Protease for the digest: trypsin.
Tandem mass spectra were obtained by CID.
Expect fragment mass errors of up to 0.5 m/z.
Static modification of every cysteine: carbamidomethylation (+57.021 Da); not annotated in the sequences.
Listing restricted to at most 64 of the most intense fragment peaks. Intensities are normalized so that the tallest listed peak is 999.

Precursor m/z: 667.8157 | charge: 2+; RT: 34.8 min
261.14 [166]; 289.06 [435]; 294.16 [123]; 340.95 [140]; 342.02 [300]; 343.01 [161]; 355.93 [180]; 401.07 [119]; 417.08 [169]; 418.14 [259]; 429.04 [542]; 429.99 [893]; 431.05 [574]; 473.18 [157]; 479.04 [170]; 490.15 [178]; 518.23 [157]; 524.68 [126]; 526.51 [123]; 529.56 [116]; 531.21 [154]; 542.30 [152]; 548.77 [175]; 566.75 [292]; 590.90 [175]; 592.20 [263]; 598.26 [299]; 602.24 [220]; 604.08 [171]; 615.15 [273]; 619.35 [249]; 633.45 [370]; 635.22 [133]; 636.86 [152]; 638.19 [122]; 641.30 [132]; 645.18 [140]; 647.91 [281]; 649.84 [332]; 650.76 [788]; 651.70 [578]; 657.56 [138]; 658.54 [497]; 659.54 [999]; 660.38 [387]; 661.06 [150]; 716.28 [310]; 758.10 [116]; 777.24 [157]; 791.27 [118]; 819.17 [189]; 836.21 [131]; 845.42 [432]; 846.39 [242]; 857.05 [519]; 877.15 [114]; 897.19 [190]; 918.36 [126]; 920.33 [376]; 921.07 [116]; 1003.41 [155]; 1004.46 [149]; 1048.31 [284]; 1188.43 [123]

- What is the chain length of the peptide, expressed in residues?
  Its length is 13 residues.

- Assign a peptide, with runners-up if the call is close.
  MAESAENALEAAK, 0.99

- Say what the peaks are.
  y3 289.06 | y4 418.14 | y5 531.21 | y6 602.24 | y7 716.28 | y8 845.42 | y10 1003.41 | y11++ 566.75 | b5 490.15 | b6 619.35 | b12 1188.43 | b4-H2O or y4-NH3 401.07 | p-H2O++ 658.54 | y8 isotope 846.39

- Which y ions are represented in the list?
  y3, y4, y5, y6, y7, y8, y10 and y11.

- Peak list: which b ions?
  b5, b6 and b12.

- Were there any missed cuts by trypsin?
  Missed sites: 0.